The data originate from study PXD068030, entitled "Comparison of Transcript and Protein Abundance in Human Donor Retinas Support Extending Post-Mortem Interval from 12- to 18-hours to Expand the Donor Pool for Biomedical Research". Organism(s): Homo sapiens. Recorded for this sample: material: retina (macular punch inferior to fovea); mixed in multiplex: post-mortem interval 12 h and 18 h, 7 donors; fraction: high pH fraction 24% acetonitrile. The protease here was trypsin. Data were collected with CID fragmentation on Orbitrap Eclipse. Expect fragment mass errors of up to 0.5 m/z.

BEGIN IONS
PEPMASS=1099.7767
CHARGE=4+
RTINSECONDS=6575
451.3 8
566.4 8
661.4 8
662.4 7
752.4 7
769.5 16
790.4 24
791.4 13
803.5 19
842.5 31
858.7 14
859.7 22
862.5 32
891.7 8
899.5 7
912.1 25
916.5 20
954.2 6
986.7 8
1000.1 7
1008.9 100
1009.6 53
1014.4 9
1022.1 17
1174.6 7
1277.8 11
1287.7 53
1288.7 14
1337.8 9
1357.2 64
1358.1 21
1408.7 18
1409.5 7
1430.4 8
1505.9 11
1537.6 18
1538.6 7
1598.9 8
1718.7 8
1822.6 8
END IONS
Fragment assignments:
y1 +K(tmtpro)	451.3
y2 +D	566.4
y4 +DA	752.4
y5 +F	899.5
y6 +D	1014.4
y11^2	842.5
y14^2 +SEV	1000.1
y17^2 +PDH	1174.6
y19^2 +PE	1287.7
y19^3	858.7
y21^2 +WV	1430.4
y22^3 +V	986.7
b12	1537.6
b12^2	769.5
b13^2 +W	862.5
b14^2 +V	912.1
b22^2	1357.2
b25^2 +PAE	1505.9
b26^2 +W	1598.9
y20^3 or y12^2	891.7
b12 M+1	1538.6
Proposed sequence: (tmtpro)-VFDGVDASDIDVWVPEPDHSEVPAEWWDFDADK(tmtpro), 90%
Mods: a TMTpro tag on the N-terminus and a TMTpro tag on K33; Formula: C189[13C]14H285N41[15N]4O64; Theoretical neutral mass: 4395.0781 Da; Error: -0.1 ppm; Bond coverage: 14 of 32; From protein: Chromodomain-helicase-DNA-binding protein 9 (CHD9, Q3L8U1); Protein's organism: Homo sapiens; Order taken from the database: V1-D11, P15-E16, P17-H19, S20-V22, P23-E25, D30-A31